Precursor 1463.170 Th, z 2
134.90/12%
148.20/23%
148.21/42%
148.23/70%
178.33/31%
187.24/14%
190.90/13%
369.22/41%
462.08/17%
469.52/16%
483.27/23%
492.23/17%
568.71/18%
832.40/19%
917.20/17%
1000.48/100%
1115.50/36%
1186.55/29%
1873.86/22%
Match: TIYSASSIDNPSSTDSLADPASFDNPPR
Estimated confidence: very likely
Chemical formula: C124H189N33O49
Calculated monoisotopic mass: 2924.3312 Da
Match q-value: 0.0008
From protein: BY PROTMAP: gi|472588593|gb|EMS26065.1| Origin recognition complex, subunit 5 [Rhodosporidium toruloides NP11] gi|647396382|emb|CDR38517.1| RHTO0S03e10396g1_1 [Rhodosporidium toruloides] (FGENESH: predicted gene_1.441, A0A0K3C7V6)
Location: 212-239
Organism: Rhodotorula toruloides
Precursor neutral mass: 2924.325 Da
Order taken from the database: T1-N10, P11-L17, P20-A21, S22-D24, P26-R28
Labelled peaks: 369.22 -> y3, 483.27 -> y4, 832.40 -> y7, 1000.48 -> y9, 1115.50 -> y10, 1186.55 -> y11, 1873.86 -> y18

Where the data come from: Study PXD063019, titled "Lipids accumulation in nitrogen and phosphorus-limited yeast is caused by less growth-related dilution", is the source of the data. Organisms in this study: Yarrowia lipolytica and Rhodotorula toruloides. Experimental condition: strain: IFO0880; material: cells; method: label-free data-dependent acquisition, Orbitrap Fusion Lumos. The protease used was trypsin. The method of fragmentation was HCD.